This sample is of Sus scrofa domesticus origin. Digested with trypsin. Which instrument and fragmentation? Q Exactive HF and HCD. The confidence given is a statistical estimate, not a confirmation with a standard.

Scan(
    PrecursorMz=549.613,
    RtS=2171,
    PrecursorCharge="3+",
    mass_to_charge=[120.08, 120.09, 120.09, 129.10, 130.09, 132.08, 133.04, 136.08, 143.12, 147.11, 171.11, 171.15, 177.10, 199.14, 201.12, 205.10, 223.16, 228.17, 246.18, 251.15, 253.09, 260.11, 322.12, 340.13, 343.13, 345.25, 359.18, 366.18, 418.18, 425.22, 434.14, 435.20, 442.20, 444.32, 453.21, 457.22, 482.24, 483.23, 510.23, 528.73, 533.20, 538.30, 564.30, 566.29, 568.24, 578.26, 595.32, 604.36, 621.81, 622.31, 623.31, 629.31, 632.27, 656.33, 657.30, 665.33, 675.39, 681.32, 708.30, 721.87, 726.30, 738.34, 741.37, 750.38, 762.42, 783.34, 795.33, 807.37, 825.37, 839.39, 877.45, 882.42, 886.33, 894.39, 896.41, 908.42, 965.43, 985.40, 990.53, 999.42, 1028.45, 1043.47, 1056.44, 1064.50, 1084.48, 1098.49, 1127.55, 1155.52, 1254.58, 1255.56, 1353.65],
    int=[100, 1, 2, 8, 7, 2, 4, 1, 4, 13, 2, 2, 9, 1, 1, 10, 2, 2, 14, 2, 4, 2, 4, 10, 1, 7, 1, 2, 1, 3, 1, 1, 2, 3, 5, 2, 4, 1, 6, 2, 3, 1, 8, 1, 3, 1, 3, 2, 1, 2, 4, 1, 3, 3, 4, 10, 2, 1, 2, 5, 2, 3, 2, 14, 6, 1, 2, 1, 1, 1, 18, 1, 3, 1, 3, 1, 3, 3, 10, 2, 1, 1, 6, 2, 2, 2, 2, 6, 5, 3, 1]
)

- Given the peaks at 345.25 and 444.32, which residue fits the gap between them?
  The spacing comes out at 99.07. That corresponds to valine (V), residue mass 99.07.

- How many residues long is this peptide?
  Number of residues: 15.

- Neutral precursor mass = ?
  Mass (neutral) 1645.817 Da, computed as (m/z − 1.00728) × 3.

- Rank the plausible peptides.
  1) FGISDHIDSAC[Carbamidomethyl]VVVK | 99%

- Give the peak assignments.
  immonium F 120.08; y1-H2O 129.10; y1-NH3 130.09; immonium C(cam) 133.04; internal GI-CO 143.12; y1 147.11; internal GI 171.11; internal VV-CO 171.15; a2 177.10; internal VV 199.14; internal IS 201.12; b2 205.10; internal HI-CO 223.16; y2-H2O 228.17; y2 246.18; internal HI 251.15; internal DH 253.09; internal C[Carbamidomethyl]V 260.11; internal SDH-H2O 322.12; internal SDH 340.13; y3 345.25; internal C[Carbamidomethyl]VV 359.18; internal DHI 366.18; internal SAC[Carbamidomethyl]V 418.18; internal DSAC[Carbamidomethyl] 434.14; y4 444.32; internal ISDH 453.21; y10²⁺ 564.30; y11²⁺ 621.81; y11²⁺ 13C 622.31; a6 629.31; y12-H2O²⁺ 656.33; b6 657.30; y12²⁺ 665.33; y6 675.39; y13²⁺ 721.87; y14-H2O²⁺ 741.37; y14²⁺ 750.38; y7 762.42; y8 877.45; y9 990.53

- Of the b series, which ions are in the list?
  b2 and b6.

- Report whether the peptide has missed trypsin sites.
  There are none.